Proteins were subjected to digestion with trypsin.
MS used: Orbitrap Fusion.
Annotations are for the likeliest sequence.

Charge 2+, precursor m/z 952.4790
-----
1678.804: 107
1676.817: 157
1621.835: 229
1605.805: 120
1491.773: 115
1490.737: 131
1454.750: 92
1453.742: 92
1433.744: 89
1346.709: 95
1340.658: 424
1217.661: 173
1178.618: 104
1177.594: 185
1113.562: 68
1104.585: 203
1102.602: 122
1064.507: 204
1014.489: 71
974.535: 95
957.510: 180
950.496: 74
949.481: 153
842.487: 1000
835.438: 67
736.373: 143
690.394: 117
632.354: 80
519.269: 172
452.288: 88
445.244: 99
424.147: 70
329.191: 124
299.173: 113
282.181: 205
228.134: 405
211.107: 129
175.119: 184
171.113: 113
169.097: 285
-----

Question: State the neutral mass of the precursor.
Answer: The calculation (m/z − 1.00728) × 2 returns 1902.943 Da.

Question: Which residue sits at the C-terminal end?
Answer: It is arginine (R).

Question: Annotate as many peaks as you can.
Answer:
171.113  int(LG)
175.119  y1+
211.107  b2-NH3+
228.134  b2+
299.173  b3+
519.269  y4+
632.354  y5+
842.487  y7+
957.510  y8+
1104.585  y9+
1217.661  y10+
1346.709  y11+
1433.744  y12+
1490.737  y13+
1605.805  y14+
1676.817  y15+

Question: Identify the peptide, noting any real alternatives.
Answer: VQADGSELFDPLLGTWR [confident]

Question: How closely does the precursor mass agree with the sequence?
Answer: theoretical_mz=952.4811; error=-2.2 ppm.

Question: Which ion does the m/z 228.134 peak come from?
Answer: m/z 228.134 is labelled b2+, which refers to the first 2 residues (VQ), charge 1+.

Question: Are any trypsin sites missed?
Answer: No missed sites.